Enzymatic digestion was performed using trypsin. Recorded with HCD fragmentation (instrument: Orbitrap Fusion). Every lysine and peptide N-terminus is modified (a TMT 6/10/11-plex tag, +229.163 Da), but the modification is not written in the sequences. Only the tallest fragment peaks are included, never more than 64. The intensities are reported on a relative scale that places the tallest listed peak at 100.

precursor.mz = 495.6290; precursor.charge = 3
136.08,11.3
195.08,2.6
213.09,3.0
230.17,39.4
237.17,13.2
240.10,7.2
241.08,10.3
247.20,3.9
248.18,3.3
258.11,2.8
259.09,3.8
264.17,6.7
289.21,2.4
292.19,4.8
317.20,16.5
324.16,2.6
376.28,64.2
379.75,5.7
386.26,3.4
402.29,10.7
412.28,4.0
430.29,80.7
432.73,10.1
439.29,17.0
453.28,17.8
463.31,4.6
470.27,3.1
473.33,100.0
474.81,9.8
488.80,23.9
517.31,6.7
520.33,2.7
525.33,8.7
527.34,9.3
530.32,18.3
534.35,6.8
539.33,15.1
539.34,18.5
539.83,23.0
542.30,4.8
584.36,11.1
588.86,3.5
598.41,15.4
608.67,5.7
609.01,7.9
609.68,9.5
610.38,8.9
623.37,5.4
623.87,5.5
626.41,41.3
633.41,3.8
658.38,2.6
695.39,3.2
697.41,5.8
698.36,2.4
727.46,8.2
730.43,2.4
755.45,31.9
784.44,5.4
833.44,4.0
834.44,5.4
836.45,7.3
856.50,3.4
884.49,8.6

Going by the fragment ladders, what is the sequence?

The precursor ion at m/z 495.6290 carries charge 3+, so its neutral mass is 1483.865 Da.

y ions: C-terminus first, starting mass water plus a proton (19.018):
y1 376.28: +357.26 = K(+229.16)
y2 473.33: +97.05 = P
y4 730.43: +257.10 = a gap (could be A + W, or E + Q, in either order)
Subtract the last y ion from the whole peptide (MH+): 754.44 = a gap (residues unknown)

b series (read from the N-terminus; start 1.007, a proton):
b1 317.20: +316.19 = S with the terminal +229.16
b2 430.29: +113.09 = L/I
b3 527.34: +97.05 = P
b4 626.41: +99.07 = V
b5 755.45: +129.04 = E
b6 884.49: +129.04 = E
End of the b ladder to MH+ - H2O: 582.37 = a gap (residues unknown)

Between the cleavages of b 884.49 and y 473.33, by the precursor mass: 128.06 = Q

This spectrum was matched to SLPVEEQPK, which has a computed mass of 1483.865 Da. Note that the steps do not separate L from I.

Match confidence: 99%
Interpreted peaks: 376.28 y1, 473.33 y2, 237.17 y2^2, 730.43 y4, 317.20 b1, 430.29 b2, 527.34 b3, 626.41 b4, 755.45 b5, 884.49 b6, 584.36 y3-NH3, 412.28 b2-H2O, 289.21 a1, 402.29 a2, 598.41 a4, 727.46 a5, 856.50 a6, 240.10 int EQ-H2O, 241.08 int EE-H2O, 258.11 int EQ, 259.09 int EE, 230.17 tag ion